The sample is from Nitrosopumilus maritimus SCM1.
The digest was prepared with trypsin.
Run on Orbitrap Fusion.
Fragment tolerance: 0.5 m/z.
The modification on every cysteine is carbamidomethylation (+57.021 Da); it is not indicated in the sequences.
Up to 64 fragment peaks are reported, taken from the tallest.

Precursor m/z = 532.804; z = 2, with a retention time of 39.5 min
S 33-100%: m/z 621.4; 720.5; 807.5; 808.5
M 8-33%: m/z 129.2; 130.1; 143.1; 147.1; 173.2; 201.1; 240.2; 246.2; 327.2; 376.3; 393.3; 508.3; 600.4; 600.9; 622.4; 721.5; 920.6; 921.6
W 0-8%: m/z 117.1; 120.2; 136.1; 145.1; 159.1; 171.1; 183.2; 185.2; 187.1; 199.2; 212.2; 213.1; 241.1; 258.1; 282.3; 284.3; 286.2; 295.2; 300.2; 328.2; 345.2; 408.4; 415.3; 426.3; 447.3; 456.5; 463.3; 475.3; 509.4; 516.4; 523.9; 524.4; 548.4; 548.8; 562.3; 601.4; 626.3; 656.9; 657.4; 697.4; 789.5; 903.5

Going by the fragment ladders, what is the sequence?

Neutral precursor mass: 1063.593 Da, from m/z 532.804 at charge 2+.

The y series goes from the C-terminus, and its starting value is water plus a proton (19.018):
y1 147.1: +128.1 = K/Q
y2 246.2: +99.1 = V
y3 393.3: +147.1 = F
y4 508.3: +115.0 = D
y5 621.4: +113.1 = L/I
y6 720.5: +99.1 = V
y7 807.5: +87.0 = S
y8 920.6: +113.1 = L/I
Difference between MH+ and the last y ion: 144.0 = tentatively G + S, order unknown

b fragments, read from the N-terminus, starting with one proton (1.007):
b2 145.1: +144.1 = tentatively G + S, order unknown
b3 258.1: +113.0 = L/I
b4 345.2: +87.1 = S

Partial sequence: {144.1}LSVLDFV(K/Q). L stands for leucine or isoleucine, which have the same mass.

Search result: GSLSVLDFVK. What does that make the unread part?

Gap 144.1 -> GS (144.053)
Its calculated mass is 1063.591 Da, and the precursor gives 1063.593.

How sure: confident
Fragment ions: a2 at 117.1 | immonium F at 120.2 | y1-H2O at 129.2 | b2 at 145.1 | y1 at 147.1 | b3-H2O at 240.2 | y2 at 246.2 | b3 at 258.1 | b4-H2O at 327.2 | b4 at 345.2 | y3-NH3 at 376.3 | y3 at 393.3 | b5-H2O at 426.3 | y4 at 508.3 | y4 iso1 at 509.4 | parent-H2O++ at 523.9 | y5 at 621.4 | y5 iso1 at 622.4 | y6 at 720.5 | y6 iso1 at 721.5 | y7-H2O at 789.5 | y7 at 807.5 | y7 iso1 at 808.5 | y8-NH3 at 903.5 | y8 at 920.6 | y8 iso1 at 921.6